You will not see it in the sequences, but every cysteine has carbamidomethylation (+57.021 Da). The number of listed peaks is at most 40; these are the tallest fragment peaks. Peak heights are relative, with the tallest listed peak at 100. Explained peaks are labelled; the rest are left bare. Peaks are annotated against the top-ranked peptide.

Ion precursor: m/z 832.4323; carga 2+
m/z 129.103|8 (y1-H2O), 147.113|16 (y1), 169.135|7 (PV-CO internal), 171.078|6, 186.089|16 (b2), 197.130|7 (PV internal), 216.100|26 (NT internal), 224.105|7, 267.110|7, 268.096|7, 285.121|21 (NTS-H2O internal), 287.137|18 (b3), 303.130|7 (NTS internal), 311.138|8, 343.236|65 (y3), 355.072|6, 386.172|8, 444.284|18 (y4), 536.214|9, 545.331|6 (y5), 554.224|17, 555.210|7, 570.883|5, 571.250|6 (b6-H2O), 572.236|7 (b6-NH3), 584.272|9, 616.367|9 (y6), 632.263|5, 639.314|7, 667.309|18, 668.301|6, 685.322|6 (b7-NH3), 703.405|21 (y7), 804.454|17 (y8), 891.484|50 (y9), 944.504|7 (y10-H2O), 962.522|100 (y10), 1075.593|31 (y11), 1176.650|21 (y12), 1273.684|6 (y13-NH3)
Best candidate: ANTSNTIASTSATTPVK
Confidence in the match: 99%
Monoisotopic mass: 1662.8424 Da | Explained intensity: 79% | Source protein: Sciellin (SCEL, O95171) | Organism: Homo sapiens

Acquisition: The sample analysed here came from Homo sapiens. Fragmentation: HCD.